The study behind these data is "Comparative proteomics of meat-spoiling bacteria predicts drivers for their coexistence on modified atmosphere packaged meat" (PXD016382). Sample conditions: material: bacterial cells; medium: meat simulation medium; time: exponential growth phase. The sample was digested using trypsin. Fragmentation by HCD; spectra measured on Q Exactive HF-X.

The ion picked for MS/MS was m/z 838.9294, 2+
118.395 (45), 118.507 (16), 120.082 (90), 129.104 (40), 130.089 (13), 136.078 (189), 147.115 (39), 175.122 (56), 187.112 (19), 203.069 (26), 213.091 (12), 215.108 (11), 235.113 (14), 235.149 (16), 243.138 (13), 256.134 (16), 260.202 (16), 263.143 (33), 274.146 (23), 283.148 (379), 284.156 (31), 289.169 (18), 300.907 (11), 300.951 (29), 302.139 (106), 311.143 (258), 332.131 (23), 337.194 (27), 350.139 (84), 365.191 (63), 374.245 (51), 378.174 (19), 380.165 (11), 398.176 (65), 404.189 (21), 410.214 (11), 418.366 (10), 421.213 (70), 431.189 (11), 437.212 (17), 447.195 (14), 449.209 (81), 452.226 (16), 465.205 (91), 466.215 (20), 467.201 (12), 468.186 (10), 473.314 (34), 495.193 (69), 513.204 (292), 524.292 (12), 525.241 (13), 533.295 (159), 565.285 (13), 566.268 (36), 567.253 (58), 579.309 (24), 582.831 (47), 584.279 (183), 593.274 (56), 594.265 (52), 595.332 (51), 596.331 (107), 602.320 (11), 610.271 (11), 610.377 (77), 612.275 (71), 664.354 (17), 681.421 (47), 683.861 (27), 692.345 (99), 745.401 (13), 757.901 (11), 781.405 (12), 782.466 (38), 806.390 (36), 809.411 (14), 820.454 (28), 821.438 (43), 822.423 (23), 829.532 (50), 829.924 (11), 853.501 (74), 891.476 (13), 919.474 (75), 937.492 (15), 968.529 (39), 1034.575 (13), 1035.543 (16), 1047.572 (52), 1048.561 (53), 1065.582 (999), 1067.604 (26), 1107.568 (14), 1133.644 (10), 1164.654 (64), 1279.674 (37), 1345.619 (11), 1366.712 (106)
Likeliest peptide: YFSDVPDATAHVNLK
ID confidence: almost certain
Other candidates: n/a
Elemental formula: C76H113N19O24
Monoisotopic mass: 1675.8206 Da
Precursor error: +14.1 ppm
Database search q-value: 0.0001
Source protein: Ribosome hibernation promoting factor (raiA, A0AAW9K517)
Species: Carnobacterium maltaromaticum
Observed mass: 1675.844 Da
Fragment annotation: 120.082 imm F | 129.104 y1-H2O | 130.089 y1-NH3 | 136.078 imm Y | 147.115 y1 | 203.069 SD internal | 213.091 PD internal | 215.108 DV internal | 260.202 y2 | 283.148 a2 | 302.139 SDV internal | 311.143 b2 | 332.131 FSD-H2O internal | 350.139 FSD internal | 374.245 y3 | 380.165 b3-H2O | 398.176 b3 | 449.209 FSDV internal | 473.314 y4 | 495.193 b4-H2O | 513.204 b4 | 524.292 y10-H2O++ | 533.295 y10++ | 582.831 y11++ | 584.279 a5 | 593.274 PDATAH internal | 594.265 b5-H2O | 610.377 y5 | 612.275 b5 | 683.861 y13++ | 782.466 y7 | 829.924 prec-H2O++ | 853.501 y8 | 968.529 y9 | 1047.572 y10-H2O | 1048.561 y10-NH3 | 1065.582 y10 | 1164.654 y11 | 1279.674 y12 | 1366.712 y13